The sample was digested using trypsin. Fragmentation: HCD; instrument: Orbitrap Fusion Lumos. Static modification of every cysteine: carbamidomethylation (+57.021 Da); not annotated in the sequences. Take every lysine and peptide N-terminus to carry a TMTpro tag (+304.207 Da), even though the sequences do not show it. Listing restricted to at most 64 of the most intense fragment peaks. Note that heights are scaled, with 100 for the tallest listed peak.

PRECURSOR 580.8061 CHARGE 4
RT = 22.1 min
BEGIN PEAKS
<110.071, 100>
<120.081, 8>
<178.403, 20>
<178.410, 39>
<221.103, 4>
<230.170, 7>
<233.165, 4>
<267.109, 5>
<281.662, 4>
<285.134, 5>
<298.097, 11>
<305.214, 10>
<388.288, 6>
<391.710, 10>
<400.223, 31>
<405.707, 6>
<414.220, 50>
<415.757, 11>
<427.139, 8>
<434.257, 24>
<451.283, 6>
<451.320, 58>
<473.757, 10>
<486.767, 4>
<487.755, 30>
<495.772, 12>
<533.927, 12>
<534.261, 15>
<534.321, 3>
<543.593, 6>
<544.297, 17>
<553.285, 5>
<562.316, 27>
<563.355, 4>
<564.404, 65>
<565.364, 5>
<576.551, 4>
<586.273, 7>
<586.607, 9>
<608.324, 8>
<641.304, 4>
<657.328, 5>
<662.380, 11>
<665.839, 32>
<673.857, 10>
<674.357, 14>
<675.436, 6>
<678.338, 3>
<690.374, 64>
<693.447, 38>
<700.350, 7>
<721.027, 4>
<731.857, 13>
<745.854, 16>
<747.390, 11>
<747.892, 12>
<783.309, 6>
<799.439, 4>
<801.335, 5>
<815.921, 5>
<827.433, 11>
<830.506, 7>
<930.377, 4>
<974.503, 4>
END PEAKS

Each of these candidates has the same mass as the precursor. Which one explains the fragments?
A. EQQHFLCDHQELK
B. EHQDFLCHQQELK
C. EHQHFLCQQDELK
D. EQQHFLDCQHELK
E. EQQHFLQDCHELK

E fits best.

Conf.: firm
Annotation: 451.32 (y1 +K), 564.40 (y2 +L), 693.45 (y3 +E), 830.51 (y4 +H), 415.76 (y4(2+)), 495.77 (y5(2+) +C), 553.29 (y6(2+) +D), 673.86 (y8(2+) +LQ), 747.39 (y9(2+) +F), 815.92 (y10(2+) +H), 434.26 (b1 +E), 562.32 (b2 +Q), 690.37 (b3 +Q), 827.43 (b4 +H), 414.22 (b4(2+)), 974.50 (b5 +F), 487.76 (b5(2+)), 544.30 (b6(2+) +L), 608.32 (b7(2+) +Q), 665.84 (b8(2+) +D), 745.85 (b9(2+) +C), 586.27 (b11(3+) +HE), 675.44 (y3-H2O), 486.77 (y5-H2O(2+)), 405.71 (b4-NH3(2+)), 657.33 (b8-NH3(2+)), 534.32 (a2), 662.38 (a3), 799.44 (a4), 576.55 (prec-NH3(4+)), 267.11 (internal-HE), 285.13 (internal-HF), 298.10 (internal-CH), 427.14 (internal-CHE), 110.07 (immonium H), 120.08 (immonium F), 305.21 (tag ion), 586.61 (b11(3+) 13C), 674.36 (y8(2+) 13C), 747.89 (y9(2+) 13C)